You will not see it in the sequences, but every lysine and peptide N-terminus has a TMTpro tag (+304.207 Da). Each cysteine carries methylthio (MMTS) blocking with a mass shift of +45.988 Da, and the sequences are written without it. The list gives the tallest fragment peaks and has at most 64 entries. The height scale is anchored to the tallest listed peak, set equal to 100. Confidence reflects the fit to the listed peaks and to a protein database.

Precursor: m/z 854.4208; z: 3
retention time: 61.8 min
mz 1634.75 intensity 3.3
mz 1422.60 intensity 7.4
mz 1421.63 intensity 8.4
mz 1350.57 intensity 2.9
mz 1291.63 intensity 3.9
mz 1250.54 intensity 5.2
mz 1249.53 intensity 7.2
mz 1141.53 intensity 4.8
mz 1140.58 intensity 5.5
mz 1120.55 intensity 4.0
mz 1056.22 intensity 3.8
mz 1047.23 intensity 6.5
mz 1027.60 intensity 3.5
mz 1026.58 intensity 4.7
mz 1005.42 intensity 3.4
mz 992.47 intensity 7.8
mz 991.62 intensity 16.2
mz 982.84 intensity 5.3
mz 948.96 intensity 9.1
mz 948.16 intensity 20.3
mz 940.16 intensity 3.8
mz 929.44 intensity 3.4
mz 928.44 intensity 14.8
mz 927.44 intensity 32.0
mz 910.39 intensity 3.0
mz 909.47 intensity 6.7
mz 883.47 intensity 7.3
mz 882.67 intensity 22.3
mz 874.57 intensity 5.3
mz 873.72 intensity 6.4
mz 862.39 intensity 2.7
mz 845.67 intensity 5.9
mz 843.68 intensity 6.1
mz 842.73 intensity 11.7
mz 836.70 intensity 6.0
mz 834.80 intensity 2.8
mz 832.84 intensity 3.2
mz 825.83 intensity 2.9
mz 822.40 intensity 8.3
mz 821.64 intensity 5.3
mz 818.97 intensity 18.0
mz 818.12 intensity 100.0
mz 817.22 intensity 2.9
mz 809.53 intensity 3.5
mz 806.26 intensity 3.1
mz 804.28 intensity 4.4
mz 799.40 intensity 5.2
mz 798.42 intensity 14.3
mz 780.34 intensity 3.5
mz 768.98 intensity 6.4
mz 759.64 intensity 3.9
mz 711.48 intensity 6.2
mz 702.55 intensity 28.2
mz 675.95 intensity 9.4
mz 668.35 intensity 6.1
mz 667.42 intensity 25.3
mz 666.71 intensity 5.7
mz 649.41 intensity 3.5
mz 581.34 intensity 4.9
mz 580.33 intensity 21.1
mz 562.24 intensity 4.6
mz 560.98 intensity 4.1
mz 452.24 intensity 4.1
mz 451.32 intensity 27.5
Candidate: AVEEEEEETANVEMSEK
Probability correct: 99%
Elemental formula: C94[13C]14H175N21[15N]4O43S
Matched intensity: 71%
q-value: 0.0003
Precursor neutral mass: 2560.241 Da
Order not fixed by the main ion series: A1-E5
Fragment ions:
451.32 y1
452.24 y1 isotope
580.33 y2
581.34 y2 isotope
649.41 y3-H2O
667.42 y3
668.35 y3 isotope
675.95 b9(2+)
702.55 b10-H2O(2+)
711.48 b10(2+)
780.34 y4-H2O
798.42 y4
799.40 y4 isotope
818.12 b12(2+)
862.39 b5
882.67 b13(2+)
909.47 y5-H2O
927.44 y5
928.44 y5 isotope
948.16 b14(2+)
991.62 b15(2+) or b6
1026.58 y6
1027.60 y6 isotope
1120.55 b7
1140.58 y7
1141.53 y7 isotope
1249.53 b8
1250.54 b8 isotope
1350.57 b9
1421.63 b10
1422.60 b10 isotope
1634.75 b12

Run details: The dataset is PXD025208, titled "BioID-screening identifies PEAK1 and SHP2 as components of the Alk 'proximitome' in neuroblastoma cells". Species sampled: Homo sapiens. Recorded for this sample: strain: neuroblastoma cell line expressing inducible ALK-BirA*; material: cells; extract: streptavidin pull-down of biotinylated proteins. The peptides come from proteins digested with trypsin. The fragmentation method was CID, and the measurements were made on Orbitrap Fusion Lumos. Fragment m/z values are accurate only to about 0.5.